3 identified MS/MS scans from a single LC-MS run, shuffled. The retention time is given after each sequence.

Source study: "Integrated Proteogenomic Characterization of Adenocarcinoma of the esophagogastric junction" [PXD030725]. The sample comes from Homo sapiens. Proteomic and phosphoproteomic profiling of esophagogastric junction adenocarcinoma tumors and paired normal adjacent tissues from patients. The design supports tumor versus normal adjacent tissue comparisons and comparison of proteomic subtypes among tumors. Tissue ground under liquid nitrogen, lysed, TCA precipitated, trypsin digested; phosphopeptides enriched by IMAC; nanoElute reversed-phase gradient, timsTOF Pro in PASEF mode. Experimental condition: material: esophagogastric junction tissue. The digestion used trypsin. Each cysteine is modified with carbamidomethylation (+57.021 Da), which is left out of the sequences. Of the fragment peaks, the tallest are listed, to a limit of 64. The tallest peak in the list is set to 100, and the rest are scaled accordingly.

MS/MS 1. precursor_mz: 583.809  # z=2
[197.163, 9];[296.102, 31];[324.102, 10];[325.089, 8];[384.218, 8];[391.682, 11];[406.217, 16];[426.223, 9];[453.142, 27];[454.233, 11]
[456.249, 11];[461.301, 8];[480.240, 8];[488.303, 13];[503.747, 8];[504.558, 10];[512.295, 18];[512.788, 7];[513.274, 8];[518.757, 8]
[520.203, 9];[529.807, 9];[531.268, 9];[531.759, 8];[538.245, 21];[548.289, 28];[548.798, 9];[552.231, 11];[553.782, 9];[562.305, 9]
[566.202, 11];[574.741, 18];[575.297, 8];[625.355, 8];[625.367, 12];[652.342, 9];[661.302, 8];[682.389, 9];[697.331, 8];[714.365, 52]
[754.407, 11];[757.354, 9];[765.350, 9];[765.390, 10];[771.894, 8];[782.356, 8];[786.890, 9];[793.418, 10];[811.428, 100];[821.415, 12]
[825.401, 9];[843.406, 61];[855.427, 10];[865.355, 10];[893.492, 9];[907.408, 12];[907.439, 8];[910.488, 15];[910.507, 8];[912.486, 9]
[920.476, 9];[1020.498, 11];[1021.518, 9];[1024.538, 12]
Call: AANVGEHDLLK (prob. 99%)
Assigned peaks: y7^2 406.217 | y4 488.303 | y10^2 548.289 | parent-17^2 575.297 | y5 625.367 | b7-18 661.302 | y6 754.407 | y7-18 793.418 | y7 811.428 | b9 907.439 | y8 910.507 | b10 1020.498 | y9 1024.538
Retention time: 18.3 min

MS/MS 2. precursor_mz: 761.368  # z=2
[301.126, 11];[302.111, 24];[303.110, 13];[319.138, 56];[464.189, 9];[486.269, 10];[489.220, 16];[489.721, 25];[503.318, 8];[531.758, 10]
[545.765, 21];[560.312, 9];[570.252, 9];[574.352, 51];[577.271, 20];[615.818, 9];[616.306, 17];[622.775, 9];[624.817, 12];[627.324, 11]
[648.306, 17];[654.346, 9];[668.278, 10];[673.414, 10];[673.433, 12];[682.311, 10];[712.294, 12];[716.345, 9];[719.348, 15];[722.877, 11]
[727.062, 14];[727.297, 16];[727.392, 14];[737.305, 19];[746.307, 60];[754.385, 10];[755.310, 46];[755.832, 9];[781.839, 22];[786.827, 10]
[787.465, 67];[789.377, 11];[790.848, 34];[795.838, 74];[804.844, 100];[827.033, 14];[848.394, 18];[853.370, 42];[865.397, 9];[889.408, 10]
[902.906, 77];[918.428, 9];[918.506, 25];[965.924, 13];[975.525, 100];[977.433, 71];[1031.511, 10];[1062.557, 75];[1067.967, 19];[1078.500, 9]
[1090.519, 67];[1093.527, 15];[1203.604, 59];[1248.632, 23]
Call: HYYIAAEEIIWN (prob. 99%)
Assigned peaks: b2 301.126 | y2-17 302.111 | y2 319.138 | b3 464.189 | b8^2 489.220 | b9^2 545.765 | b4 577.271 | b5 648.306 | b6 719.348 | b7 848.394 | b8 977.433 | b9 1090.519 | b10 1203.604
Retention time: 68.0 min

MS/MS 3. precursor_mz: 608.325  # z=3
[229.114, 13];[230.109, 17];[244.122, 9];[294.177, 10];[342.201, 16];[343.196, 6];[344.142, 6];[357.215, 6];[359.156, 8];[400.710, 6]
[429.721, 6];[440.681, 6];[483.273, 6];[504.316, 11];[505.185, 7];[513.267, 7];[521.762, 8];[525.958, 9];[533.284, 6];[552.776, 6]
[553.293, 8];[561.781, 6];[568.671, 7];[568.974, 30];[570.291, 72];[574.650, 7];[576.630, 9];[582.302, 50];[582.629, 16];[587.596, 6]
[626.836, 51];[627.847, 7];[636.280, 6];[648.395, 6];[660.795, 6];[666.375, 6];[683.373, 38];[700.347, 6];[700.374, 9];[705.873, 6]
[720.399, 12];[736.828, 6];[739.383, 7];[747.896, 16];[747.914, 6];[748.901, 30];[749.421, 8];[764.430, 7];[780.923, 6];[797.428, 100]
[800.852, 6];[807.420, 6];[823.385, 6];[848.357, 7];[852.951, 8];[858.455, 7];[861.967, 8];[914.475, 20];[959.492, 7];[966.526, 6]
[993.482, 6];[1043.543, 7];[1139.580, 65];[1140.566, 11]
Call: TQVEILPQGHESPIFK (prob. 99%)
Assigned peaks: b2 230.109 | y2 294.177 | internal VEI 342.201 | y4 504.316 | y9^2 521.762 | b5-18 553.293 | y10-17^2 561.781 | y10^2 570.291 | y11^2 626.836 | b6-18 666.375 | y12^2 683.373 | b13-17^2 700.347 | y6 720.399 | y13-17^2 739.383 | y13^2 747.896 | b7-17 764.430 | y14^2 797.428 | y15-17^2 852.951 | y8 914.475 | b9 966.526 | y10 1139.580
Retention time: 49.0 min